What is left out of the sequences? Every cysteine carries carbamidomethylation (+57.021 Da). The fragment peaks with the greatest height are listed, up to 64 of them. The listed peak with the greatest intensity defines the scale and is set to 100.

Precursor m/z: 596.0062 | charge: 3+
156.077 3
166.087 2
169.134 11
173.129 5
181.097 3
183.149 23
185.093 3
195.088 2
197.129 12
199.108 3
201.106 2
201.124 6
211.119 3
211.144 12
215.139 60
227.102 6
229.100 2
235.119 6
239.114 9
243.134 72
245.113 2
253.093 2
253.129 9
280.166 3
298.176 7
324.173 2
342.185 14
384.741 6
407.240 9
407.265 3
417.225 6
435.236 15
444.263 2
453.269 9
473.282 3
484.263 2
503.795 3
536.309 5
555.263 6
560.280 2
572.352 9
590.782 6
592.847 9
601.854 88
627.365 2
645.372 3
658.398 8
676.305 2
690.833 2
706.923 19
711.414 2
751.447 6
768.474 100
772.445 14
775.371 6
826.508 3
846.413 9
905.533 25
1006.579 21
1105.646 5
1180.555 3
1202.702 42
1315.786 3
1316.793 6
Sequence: LEMPLPVTHPVVRNAL (very high)
Modifications: none; Elemental formula: C81H136N22O21S; Theoretical neutral mass: 1784.9971 Da; Explained intensity: 85%; Cleavages seen: 10 of 15; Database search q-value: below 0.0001; Protein's organism: Bos taurus; Measured neutral mass: 1784.997 Da; Stretches of unproven order: L1-E2, P10-V11, R13-L16
Annotation:
156.077 3 unknown
166.087 2 unknown
169.134 11 internal PV-CO
173.129 5 internal VT-CO
181.097 3 unknown
183.149 23 internal PL-CO
185.093 3 unknown
195.088 2 unknown
197.129 12 internal PV
199.108 3 unknown
201.106 2 internal MP-CO
201.124 6 internal VT
211.119 3 internal TH-CO
211.144 12 internal PL
215.139 60 a(2)
227.102 6 unknown
229.100 2 internal MP
235.119 6 internal HP
239.114 9 internal TH
243.134 72 b(2)
245.113 2 unknown
253.093 2 unknown
253.129 9 unknown
280.166 3 internal PVT-H2O
298.176 7 internal PVT
324.173 2 unknown
342.185 14 internal MPL
384.741 6 y(7)++
407.240 9 unknown
407.265 3 internal PLPV
417.225 6 unknown
435.236 15 internal PVTH
444.263 2 unknown
453.269 9 y(8)++
473.282 3 y(4)
484.263 2 unknown
503.795 3 y(9)++
536.309 5 unknown
555.263 6 unknown
560.280 2 unknown
572.352 9 y(5)
590.782 6 unknown
592.847 9 y(11)-H2O++
601.854 88 y(11)++
627.365 2 unknown
645.372 3 internal PLPVTH
658.398 8 y(12)++
676.305 2 unknown
690.833 2 unknown
706.923 19 y(13)++
711.414 2 unknown
751.447 6 y(7)-NH3
768.474 100 y(7)
772.445 14 y(14)++
775.371 6 unknown
826.508 3 unknown
846.413 9 unknown
905.533 25 y(8)
1006.579 21 y(9)
1105.646 5 y(10)
1180.555 3 unknown
1202.702 42 y(11)
1315.786 3 y(12)
1316.793 6 unknown

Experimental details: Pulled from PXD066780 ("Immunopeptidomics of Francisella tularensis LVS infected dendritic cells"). The study identifies MHC class II peptides from Francisella tularensis presented by mouse bone marrow-derived dendritic cells infected with the LVS strain or its dsbA deletion mutant, with lipopolysaccharide-stimulated uninfected cells as controls. It also compares the proteomes of in vitro cultured LVS and LVS dsbA mutant bacteria by label-free quantitation. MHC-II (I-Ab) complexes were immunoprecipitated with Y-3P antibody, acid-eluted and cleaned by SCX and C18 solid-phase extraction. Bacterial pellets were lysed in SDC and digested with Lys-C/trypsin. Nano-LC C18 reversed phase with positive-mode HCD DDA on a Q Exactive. Which protease was used? None; the peptides were measured undigested. The experiment used Q Exactive as its mass spectrometer.